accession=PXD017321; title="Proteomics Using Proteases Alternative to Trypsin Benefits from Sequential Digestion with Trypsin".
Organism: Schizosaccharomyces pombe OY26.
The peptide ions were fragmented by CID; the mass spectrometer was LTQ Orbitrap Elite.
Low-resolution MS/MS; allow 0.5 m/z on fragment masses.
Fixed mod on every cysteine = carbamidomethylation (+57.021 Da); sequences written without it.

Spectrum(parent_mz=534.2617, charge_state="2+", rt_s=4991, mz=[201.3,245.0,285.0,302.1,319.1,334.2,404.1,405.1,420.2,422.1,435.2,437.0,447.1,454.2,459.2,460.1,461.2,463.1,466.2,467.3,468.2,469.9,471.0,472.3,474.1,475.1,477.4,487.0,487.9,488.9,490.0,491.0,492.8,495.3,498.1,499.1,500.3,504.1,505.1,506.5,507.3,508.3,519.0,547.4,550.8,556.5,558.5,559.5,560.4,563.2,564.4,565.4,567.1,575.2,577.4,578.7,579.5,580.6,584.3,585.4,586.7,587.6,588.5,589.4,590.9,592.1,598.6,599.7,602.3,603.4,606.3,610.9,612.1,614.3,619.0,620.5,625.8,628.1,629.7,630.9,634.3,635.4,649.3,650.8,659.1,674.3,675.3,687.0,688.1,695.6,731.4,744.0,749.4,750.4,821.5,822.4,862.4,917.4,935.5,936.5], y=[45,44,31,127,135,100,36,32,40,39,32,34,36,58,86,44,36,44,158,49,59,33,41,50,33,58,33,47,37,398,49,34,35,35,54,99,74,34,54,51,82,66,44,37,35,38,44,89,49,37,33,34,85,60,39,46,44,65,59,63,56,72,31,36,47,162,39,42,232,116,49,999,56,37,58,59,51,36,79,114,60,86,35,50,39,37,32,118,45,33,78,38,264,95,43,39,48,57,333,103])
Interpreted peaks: 302.1 -> y2-NH3, 319.1 -> y2, 466.2 -> y3, 467.3 -> y3 isotope, 584.3 -> b6-H2O, 602.3 -> b6, 603.4 -> b6 isotope, 731.4 -> b7-H2O, 749.4 -> b7, 750.4 -> b7 isotope, 935.5 -> b8, 936.5 -> b8 isotope
Leading candidate: DGSKTLFWN, probability 99%
Modifications: none
Formula: C49H70N12O15
Theoretical neutral mass: 1066.5084 Da
Share of listed intensity explained: 23%
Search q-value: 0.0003
From protein: Cytochrome c oxidase subunit 13, mitochondrial (cox13, O74471)
Order not fixed by the main ion series: D1-L6